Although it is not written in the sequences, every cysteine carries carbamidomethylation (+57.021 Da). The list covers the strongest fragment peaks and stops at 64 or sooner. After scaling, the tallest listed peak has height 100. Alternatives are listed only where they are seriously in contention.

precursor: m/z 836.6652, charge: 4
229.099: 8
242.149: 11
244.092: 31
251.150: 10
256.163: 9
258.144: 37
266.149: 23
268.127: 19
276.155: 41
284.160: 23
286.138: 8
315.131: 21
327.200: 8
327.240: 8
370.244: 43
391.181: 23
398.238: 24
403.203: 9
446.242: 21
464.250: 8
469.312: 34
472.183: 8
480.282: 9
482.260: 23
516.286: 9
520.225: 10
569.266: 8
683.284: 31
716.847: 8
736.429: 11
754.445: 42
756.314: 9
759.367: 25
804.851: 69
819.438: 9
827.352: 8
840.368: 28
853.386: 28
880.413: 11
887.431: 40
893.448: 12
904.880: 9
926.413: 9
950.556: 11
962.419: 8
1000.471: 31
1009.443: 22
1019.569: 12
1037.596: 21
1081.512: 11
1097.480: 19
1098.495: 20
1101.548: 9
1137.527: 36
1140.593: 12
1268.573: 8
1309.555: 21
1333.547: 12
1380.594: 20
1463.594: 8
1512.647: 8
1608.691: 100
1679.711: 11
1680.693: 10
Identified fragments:
- 276.155: y2 +EK
- 391.181: y3 +D
- 520.225: y4 +E
- 683.284: y5 +Y
- 853.386: y7 +AV
- 1000.471: y8 +F
- 1137.527: y9 +H
- 569.266: y9++
- 1309.555: y11 +GD
- 1380.594: y12 +A
- 756.314: y13++ +M
- 1608.691: y14 +P
- 804.851: y14++
- 1679.711: y15 +A
- 840.368: y15++
- 904.880: y16++ +E
- 1097.480: y20++
- 327.240: b3 +VKV
- 469.312: b5 +AA
- 327.200: b7++ +PS
- 754.445: b8 +T
- 950.556: b10 +PV
- 1037.596: b11 +S
- 258.144: y2-H2O
- 1009.443: y18-H2O++
- 736.429: b8-H2O
- 1019.569: b11-H2O
- 229.099: int PM
- 242.149: int VAA
- 244.092: int NE
- 266.149: int PVS-H2O
- 268.127: int PST-H2O
- 284.160: int PVS
- 286.138: int PST
- 315.131: int NEA
- 370.244: int KVAA
- 472.183: int PMAGD
- 482.260: int PSTPV
Proposed sequence: VKVAAPSTPVSITGLNEAPMAGDHFAVYEDEK
Estimated confidence: 99%
Alternatives: none found
Molecular formula: C148H231N37O49S | Precursor error: -3.7 ppm | Cleavages seen: 20 of 31 | From protein: Translation initiation factor IF-2 (infB, Q8DVP9) | Position in protein: 646-677

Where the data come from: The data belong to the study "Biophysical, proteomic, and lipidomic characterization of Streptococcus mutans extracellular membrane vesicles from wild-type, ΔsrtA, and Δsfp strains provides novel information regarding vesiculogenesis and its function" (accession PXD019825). The origin of the sample is Streptococcus mutans serotype C. The sample: material: cytoplasmic membrane; medium: Terleckyj defined medium; genotype: srtA deletion. Proteins were subjected to digestion with trypsin. Mass spectrometer: Q Exactive HF.